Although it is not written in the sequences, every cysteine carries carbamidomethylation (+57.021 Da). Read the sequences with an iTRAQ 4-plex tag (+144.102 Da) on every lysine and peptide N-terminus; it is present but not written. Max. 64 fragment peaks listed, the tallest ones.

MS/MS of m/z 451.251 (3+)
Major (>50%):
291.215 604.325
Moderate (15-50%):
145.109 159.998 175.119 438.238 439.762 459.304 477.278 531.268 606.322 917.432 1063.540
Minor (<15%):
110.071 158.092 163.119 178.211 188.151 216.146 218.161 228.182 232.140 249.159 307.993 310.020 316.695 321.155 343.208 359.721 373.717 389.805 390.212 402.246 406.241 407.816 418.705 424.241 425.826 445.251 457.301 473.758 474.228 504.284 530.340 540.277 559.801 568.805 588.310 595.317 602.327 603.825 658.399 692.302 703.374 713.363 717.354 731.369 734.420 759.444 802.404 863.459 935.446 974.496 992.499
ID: AEEKEADK (99%)
Elemental formula: C49[13C]9H98N13[15N]3O20 | Calculated monoisotopic mass: 1350.7356 Da | Bonds covered: 7 of 7 | Protein: Brain acid soluble protein 1 (Basp1, Q91XV3) | Species: Mus musculus | Measured neutral mass: 1350.731 Da | Order taken from the database: none
Fragment ions: whole tag at 145.109, a1 at 188.151, b1 at 216.146, y1 at 291.215, b4++ at 373.717, y2 at 406.241, b5++ at 438.238, y5++ at 439.762, p-H2O+++ at 445.251, b6++ at 473.758, b3 at 474.228, y3 at 477.278, y6++ at 504.284, b7++ at 531.268, y7-H2O++ at 559.801, y7++ at 568.805, y4-H2O at 588.310, internal EKEA at 602.327, y4 at 606.322

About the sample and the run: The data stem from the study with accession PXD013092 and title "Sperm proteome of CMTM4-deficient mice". Species of origin: Mus musculus. The protein sample was treated with trypsin for digestion. Mass spectrometer: Q Exactive.